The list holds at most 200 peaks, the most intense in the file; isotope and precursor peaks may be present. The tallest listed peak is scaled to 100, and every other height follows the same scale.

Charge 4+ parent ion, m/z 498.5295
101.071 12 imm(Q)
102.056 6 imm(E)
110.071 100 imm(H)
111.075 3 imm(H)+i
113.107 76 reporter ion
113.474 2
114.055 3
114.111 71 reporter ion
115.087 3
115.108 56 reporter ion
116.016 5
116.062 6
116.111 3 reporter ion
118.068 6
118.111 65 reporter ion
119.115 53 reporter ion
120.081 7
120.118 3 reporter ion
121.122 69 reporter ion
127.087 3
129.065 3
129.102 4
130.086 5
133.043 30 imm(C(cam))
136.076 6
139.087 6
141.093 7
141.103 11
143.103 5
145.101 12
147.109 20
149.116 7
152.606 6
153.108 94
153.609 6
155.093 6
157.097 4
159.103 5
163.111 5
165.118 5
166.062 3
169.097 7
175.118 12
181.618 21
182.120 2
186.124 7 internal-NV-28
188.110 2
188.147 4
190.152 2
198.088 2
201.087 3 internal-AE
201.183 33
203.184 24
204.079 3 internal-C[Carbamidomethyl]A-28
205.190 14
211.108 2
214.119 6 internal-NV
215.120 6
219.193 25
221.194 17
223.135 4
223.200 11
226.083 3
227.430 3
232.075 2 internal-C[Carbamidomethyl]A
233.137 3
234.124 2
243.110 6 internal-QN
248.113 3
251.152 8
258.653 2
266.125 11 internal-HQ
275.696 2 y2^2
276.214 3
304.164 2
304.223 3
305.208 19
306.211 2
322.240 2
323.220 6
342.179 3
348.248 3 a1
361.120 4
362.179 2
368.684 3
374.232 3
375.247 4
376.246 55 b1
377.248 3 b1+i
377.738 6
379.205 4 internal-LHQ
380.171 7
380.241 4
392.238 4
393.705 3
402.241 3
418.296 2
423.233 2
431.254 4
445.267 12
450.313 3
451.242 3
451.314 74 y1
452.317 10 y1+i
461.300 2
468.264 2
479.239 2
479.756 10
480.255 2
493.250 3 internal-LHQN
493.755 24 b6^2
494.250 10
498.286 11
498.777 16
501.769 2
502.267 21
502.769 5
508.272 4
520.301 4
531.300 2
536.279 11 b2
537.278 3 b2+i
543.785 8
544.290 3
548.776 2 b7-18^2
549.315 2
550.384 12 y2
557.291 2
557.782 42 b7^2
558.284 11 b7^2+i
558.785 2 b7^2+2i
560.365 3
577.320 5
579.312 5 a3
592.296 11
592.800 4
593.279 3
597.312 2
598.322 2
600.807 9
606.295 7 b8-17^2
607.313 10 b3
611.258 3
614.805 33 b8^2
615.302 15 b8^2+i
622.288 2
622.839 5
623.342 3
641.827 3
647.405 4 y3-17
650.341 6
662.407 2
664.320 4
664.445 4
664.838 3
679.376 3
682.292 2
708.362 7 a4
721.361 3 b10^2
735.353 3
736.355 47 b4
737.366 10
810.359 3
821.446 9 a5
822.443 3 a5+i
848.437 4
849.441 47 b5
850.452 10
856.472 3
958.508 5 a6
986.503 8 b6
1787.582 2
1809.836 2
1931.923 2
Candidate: [iTRAQ8plex]-AC[Carbamidomethyl]AELHQNVNVK[iTRAQ8plex] (prob. 99%)
Molecular formula: C71[13C]14H143N25[15N]2O25S; Precursor mass error: +0.5 ppm; Intensity explained: 57%; Cleavages seen: 10 of 11; Measured neutral mass: 1990.089 Da; Order not fixed by the main ion series: V9-N10

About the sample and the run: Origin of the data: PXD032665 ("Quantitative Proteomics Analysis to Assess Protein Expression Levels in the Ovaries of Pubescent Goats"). Sampled organism(s): Capra hircus. Sample details: strain: Anhui white goat; material: ovary; itraq mix: prepubertal and pubertal ovaries. Digestion enzyme: trypsin. Acquired on Q Exactive HF.